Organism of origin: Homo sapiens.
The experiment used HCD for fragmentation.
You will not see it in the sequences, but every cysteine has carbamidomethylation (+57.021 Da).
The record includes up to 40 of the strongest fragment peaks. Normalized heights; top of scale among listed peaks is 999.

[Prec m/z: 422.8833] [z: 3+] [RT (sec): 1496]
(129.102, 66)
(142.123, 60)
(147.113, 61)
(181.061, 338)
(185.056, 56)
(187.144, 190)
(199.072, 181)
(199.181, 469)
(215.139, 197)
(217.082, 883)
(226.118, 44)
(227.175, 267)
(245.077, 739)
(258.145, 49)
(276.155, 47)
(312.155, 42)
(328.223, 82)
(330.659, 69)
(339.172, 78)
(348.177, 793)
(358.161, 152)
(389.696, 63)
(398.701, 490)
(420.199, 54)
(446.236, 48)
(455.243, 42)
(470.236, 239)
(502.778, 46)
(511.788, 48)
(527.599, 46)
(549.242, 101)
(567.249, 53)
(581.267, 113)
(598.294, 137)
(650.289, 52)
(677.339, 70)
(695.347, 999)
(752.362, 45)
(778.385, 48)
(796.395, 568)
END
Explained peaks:
147.113	y1
276.155	y2
470.236	y4
598.294	y5
695.347	y6
348.177	y6(2+)
796.395	y7
398.701	y7(2+)
455.243	y8(2+)
511.788	y9(2+)
245.077	b2
358.161	b3
129.102	y1-18
258.145	y2-18
581.267	y5-17
677.339	y6-18
339.172	y6-18(2+)
778.385	y7-18
389.696	y7-18(2+)
446.236	y8-18(2+)
502.778	y9-18(2+)
217.082	a2
187.144	internal-IT-28
199.181	internal-LI-28
215.139	internal-IT
226.118	internal-PQ
227.175	internal-LI
328.223	internal-LIT
420.199	internal-PQGH
549.242	internal-PQGHE
Candidate: DELITPQGHEK
P(correct): 99%
Next best: -
Modifications: none
Chemical formula: C54H87N15O20
Matched intensity: 88%
Protein: N-acetylglucosamine-1-phosphotransferase subunit gamma (GNPTG, Q9UJJ9)
Location: 197-207
Observed mass: 1265.628 Da